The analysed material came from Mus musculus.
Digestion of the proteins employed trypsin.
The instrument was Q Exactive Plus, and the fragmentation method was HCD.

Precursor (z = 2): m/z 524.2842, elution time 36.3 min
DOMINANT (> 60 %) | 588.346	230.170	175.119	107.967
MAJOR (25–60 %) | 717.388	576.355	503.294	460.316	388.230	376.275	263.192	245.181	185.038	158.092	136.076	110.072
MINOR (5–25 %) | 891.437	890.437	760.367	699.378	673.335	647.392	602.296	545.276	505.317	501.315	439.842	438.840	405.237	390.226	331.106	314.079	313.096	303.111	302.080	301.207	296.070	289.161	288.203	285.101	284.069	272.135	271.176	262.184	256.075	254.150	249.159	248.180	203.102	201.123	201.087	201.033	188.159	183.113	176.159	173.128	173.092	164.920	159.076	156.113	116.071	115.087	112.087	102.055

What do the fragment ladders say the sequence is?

The 2+ precursor at m/z 524.2842 corresponds to a neutral mass of 1046.554 Da.

y ions read from the C-terminal end; the starting point is water plus a proton (19.018):
y1 175.119: +156.101 = R
y2 288.203: +113.084 = L/I
y? 503.294: +215.091 = tentatively N + T, or Q + S, order unknown
Remaining mass between the last y ion and MH+: 544.27 = tentatively E + W, after taking off the terminal +229.16, order unknown

b ladder (N-terminus first), start = proton (1.007):
b1 301.207: +300.200 = A with the terminal +229.16
b3 545.276: +244.069 = tentatively D + E, or M(+15.99) + P, order unknown
b4 602.296: +57.020 = G
b5 673.335: +71.039 = A
b6 760.367: +87.032 = S
The last b ion falls 269.18 short of MH+ minus water, which corresponds to tentatively L/I + R, order unknown

So far the sequence reads [+229.1629]-A<244.069>GASLR, with masses in place of the unread parts. Read L as L or I.

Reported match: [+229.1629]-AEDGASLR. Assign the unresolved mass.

ED accounts for the 244.069 gap (calc. 244.070).
The whole peptide comes to 1046.556 Da, against 1046.554 measured.

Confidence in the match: high, 99%
Assigned peaks:
  102.055 imm. E
  112.087 imm. R-NH3
  158.092 y1-NH3
  175.119 y1
  230.170 intact tag
  271.176 y2-NH3
  288.203 y2
  301.207 b1
  503.294 y5
  545.276 b3
  602.296 b4
  673.335 b5
  760.367 b6